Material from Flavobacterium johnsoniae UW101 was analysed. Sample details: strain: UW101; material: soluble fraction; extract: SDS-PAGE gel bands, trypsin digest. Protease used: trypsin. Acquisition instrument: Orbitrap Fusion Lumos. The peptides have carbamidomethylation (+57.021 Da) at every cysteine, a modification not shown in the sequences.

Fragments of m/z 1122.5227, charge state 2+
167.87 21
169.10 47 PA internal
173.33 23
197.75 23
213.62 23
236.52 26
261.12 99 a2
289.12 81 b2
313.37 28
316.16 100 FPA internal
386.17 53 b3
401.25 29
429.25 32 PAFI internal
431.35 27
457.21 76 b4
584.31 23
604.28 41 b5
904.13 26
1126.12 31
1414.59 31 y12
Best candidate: [+26.0157]-DFPAFIITDDKGNDFFENL (confidence 40%)
Precursor neutral mass: 2243.031 Da